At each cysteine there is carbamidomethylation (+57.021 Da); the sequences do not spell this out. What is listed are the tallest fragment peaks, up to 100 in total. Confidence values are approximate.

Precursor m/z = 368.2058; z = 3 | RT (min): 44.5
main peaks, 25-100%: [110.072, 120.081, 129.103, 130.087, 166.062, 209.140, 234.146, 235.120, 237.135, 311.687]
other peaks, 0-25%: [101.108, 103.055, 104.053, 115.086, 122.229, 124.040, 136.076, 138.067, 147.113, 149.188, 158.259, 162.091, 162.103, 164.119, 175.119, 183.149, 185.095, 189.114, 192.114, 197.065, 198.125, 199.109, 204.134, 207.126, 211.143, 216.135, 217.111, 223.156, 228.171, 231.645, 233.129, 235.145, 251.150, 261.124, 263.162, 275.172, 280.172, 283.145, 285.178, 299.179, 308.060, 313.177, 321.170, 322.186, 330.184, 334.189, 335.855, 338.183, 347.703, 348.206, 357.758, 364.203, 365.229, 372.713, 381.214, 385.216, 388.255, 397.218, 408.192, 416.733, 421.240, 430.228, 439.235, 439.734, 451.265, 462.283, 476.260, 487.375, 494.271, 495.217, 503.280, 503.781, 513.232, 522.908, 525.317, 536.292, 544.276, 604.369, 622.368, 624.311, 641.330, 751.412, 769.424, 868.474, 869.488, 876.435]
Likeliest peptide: PHVKPYFSK 99%
PTMs: none
Calculated monoisotopic mass: 1101.5971 Da
Error: -1.4 ppm
Backbone bonds with an ion: 8 of 8
Taxon: Homo sapiens
Residues the ladder does not order: none
Peak labels:
101.11  imm(K)
110.07  imm(H)
120.08  imm(F)
129.10  y1-H2O
130.09  y1-NH3
136.08  imm(Y)
147.11  y1
207.13  a2
209.14  int(HV-CO)
216.14  y2-H2O
217.11  b2-H2O
228.17  int(VK)
231.65  b4^2+
233.13  int(PY-CO)
234.15  y2
235.12  b2
237.14  int(HV)
261.12  int(PY)
280.17  b5^2+
321.17  y5^2+
334.19  b3
335.86  y8^3+
365.23  int(HVK)
381.21  y3
385.22  y6^2+
408.19  int(PYF)
462.28  b4
494.27  y8-H2O^2+
503.28  y8^2+
536.29  int(KPYF)
544.28  y4
641.33  y5
751.41  y6-H2O
769.42  y6

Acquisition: The sample was sourced from Homo sapiens. Conditions of this sample: material: cells; extract: HLA class I bound peptides (immunoprecipitation); fraction: SCX fraction 3. Fragmentation method: HCD.